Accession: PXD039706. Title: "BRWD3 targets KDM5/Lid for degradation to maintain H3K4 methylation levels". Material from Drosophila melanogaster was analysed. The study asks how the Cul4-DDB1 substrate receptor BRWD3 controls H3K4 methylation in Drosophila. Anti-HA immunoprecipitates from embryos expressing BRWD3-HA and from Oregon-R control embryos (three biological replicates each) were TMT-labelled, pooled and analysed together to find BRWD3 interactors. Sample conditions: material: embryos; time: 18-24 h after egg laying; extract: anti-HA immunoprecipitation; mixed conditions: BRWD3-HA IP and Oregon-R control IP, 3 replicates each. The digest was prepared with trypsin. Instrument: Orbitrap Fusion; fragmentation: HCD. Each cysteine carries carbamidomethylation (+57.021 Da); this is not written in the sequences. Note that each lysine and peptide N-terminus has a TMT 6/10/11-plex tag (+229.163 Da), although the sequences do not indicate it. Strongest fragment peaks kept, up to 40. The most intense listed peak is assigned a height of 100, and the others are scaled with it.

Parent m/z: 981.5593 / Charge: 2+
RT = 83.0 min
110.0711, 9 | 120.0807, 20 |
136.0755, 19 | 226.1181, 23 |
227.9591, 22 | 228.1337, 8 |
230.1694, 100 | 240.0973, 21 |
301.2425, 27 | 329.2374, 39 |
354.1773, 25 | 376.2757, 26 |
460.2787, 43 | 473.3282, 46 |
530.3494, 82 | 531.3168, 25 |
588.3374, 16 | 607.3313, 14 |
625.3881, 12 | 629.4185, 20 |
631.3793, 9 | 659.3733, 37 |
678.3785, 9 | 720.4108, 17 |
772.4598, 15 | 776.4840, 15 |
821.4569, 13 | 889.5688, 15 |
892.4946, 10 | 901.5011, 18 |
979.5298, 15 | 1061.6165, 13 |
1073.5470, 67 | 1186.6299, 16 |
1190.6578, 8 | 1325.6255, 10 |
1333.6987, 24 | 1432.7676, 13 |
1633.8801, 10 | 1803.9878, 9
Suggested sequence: VMAGALEGDIFVGPK - almost certain, 99%
Modifications: only the fixed ones; Chemical formula: C84[13C]8H150N18[15N]2O24S; Theoretical neutral mass: 1961.1062 Da; Mass error: -1.1 ppm; Share of listed intensity explained: 75%; Backbone bonds with an ion: 13 of 14; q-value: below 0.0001; Species: Drosophila melanogaster
Fragment matches:
120.0807,imm(F)
230.1694,cleaved tag
301.2425,a1
329.2374,b1
376.2757,y1
460.2787,b2
473.3282,y2
530.3494,y3
531.3168,b3
588.3374,b4
629.4185,y4
631.3793,a5
659.3733,b5
772.4598,b6
776.4840,y5
889.5688,y6
901.5011,b7
1061.6165,y8
1073.5470,b9
1186.6299,b10
1190.6578,y9
1333.6987,b11
1432.7676,b12
1633.8801,y14